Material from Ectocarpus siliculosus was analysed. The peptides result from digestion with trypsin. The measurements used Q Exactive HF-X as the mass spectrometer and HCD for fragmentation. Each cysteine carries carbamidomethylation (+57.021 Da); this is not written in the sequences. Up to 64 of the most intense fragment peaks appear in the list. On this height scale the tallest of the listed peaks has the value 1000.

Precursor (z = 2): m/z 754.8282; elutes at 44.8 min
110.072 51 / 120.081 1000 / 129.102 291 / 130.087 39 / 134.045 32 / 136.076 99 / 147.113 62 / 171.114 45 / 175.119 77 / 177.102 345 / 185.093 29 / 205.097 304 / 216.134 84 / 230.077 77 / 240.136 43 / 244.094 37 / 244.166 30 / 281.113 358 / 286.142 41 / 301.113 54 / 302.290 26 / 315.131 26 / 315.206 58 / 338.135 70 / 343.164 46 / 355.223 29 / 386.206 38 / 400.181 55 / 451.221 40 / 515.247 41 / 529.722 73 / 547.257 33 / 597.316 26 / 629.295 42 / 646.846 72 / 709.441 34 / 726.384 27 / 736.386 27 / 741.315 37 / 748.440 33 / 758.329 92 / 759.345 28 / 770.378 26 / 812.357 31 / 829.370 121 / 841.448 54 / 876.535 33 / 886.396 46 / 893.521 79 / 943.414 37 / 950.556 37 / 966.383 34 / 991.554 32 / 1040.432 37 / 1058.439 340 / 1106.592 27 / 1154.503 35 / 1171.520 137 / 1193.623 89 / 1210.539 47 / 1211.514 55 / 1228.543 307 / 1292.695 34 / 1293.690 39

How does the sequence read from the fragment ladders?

The precursor m/z of 754.8282 at charge 2+ translates to a neutral mass of 1507.642 Da.

From a start of water plus a proton (19.018), the y ions read from the C-terminal end:
y1 134.045: +115.027 = D
y2 281.113: +147.068 = F
y3 338.135: +57.022 = G
y4 451.221: +113.086 = L/I
End of the y ladder to MH+: 1057.43 = residues not identified by this step

Series: b; read from: N-terminus; start: a proton (1.007):
b? 386.206: +385.199 = residues not identified by this step
b? 515.247: +129.041 = E
b? 629.295: +114.048 = N
b? 758.329: +129.034 = E
b? 829.370: +71.041 = A
b? 886.396: +57.026 = G
b? 943.414: +57.018 = G
b? 1058.439: +115.025 = D
b? 1171.520: +113.081 = L/I
b? 1228.543: +57.023 = G
Gap between the last b ion and the whole peptide (MH+, less water): 262.10 = perhaps D + F, or M + M (order unknown)

Together the steps give <gap 385.199>ENEAGGDLGFD, with each open stretch written as its mass. L stands for leucine or isoleucine, which have the same mass.

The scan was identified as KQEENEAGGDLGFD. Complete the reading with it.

The gap of 385.199 is KQE, calculated 385.196.
The peptide's calculated mass is 1507.643 Da.

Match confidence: near certain
Peak labels: immonium F (120.081), y1 (134.045), internal-LG (171.114), internal-GF-CO (177.102), internal-GF (205.097), internal-GGD (230.077), b2-NH3 (240.136), internal-EN (244.094), y2 (281.113), internal-GDL (286.142), internal-AGGD (301.113), internal-NEA (315.131), y3 (338.135), internal-GGDL (343.164), b3 (386.206), y4 (451.221), b4 (515.247), b10++ (529.722), b5 (629.295), b6-NH3 (741.315), b6 (758.329), b7 (829.370), b8 (886.396), b9 (943.414), b10-H2O (1040.432), b10 (1058.439), b11-NH3 (1154.503), b11 (1171.520), b12-H2O (1210.539), b12-NH3 (1211.514), b12 (1228.543)